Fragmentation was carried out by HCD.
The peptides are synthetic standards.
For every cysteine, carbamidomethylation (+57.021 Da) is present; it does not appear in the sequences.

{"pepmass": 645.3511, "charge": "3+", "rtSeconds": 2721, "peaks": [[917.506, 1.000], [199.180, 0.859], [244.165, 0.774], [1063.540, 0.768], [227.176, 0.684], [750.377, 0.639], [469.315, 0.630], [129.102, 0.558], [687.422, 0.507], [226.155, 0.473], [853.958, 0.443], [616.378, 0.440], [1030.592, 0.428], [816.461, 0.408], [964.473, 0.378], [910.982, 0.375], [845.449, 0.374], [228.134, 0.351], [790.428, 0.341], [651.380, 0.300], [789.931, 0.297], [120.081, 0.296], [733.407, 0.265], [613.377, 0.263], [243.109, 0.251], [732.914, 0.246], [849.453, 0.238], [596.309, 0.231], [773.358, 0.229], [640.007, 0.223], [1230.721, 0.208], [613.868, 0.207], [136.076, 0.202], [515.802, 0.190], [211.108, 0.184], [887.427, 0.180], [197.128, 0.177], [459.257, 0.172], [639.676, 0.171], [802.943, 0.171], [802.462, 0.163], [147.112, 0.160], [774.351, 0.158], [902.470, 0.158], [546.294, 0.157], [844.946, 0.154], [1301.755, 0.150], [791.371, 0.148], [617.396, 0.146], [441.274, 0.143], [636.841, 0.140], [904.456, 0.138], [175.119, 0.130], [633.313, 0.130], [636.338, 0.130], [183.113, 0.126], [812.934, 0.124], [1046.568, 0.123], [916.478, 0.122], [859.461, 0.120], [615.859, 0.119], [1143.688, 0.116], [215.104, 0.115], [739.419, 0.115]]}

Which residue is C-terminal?
K, that is, lysine.

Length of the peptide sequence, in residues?
17 residues long.

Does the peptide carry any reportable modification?
Negative.

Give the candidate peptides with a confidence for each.
INQNYASIITEAFPKPK
Confidence: almost certain, 99%

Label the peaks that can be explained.
y8 917.506
II-CO internal 199.180
y2 244.165
II internal 227.176
y4 469.315
y1-H2O 129.102
y6 687.422
y2-H2O 226.155
y15(2+) 853.958
y5 616.378
y9 1030.592
y7 816.461
y16(2+) 910.982
y15-NH3(2+) 845.449
b2 228.134
y14(2+)+i 790.428
y12(2+) 651.380
y14(2+) 789.931
Imm-F 120.081
NQ internal 243.109
y13(2+) 732.914
b7-H2O 773.358
precursor-NH3(3+)+i 640.007
y11 1230.721
Imm-Y 136.076
y9(2+) 515.802
b2-NH3 211.108
b8-NH3 887.427
y8(2+) 459.257
precursor-NH3(3+) 639.676
y1 147.112
b7-NH3 774.351
y16-NH3(2+) 902.470
y15-H2O(2+) 844.946
y12 1301.755
b7 791.371
b8 904.456
y11(2+) 615.859
y10 1143.688